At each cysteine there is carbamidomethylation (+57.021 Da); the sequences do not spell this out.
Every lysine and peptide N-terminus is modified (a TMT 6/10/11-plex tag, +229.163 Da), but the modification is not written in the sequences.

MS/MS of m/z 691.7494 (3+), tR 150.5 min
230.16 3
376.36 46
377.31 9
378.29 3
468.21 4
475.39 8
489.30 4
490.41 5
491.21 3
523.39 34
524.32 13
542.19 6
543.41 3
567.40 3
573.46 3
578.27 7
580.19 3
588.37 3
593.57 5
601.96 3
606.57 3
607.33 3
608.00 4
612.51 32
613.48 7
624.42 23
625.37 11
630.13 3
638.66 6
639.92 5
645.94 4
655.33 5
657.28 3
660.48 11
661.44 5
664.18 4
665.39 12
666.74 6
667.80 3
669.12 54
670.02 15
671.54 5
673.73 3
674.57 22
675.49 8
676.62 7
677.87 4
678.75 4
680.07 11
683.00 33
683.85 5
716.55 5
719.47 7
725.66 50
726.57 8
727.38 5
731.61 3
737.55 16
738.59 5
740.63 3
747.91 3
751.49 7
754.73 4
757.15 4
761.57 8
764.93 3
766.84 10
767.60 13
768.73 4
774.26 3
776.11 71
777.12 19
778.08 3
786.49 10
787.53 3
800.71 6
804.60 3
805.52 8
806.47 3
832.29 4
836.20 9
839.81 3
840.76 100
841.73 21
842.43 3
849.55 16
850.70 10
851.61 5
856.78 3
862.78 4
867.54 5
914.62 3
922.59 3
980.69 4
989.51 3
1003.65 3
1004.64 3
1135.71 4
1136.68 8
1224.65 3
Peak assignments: 376.36 y1 +K, 523.39 y2 +F, 624.42 y3 +T, 737.55 y4 +L, 660.48 y9^2, 867.54 b6, 980.69 b7 +I, 612.51 b9^2 +NE, 669.12 b10^2 +I, 725.66 b11^2 +L, 776.11 b12^2 +T, 840.76 b13-H2O^2, 849.55 b13^2 or b6-H2O, 377.31 y1 M+1, 524.32 y2 M+1, 625.37 y3 M+1, 738.59 y4 M+1
Ranked matches: {"QAIPDIINEILTFK": 0.99}
PTMs: only the fixed ones; Monoisotopic mass: 2072.2287 Da; Mass error: -1.1 ppm; Share of listed intensity explained: 50%; Backbone bonds with an ion: 8 of 13; Protein match: Mitogen-activated protein kinase kinase kinase 4 (MAP3K4, Q9Y6R4); Position in protein: 289-302; Observed mass: 2072.226 Da

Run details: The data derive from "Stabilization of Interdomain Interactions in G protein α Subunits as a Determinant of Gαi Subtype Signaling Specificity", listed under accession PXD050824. Origin (species): Homo sapiens. enzyme=trypsin. Mass spectrometer: Orbitrap Fusion. Fragmentation method: CID. Expect fragment mass errors of up to 0.5 m/z.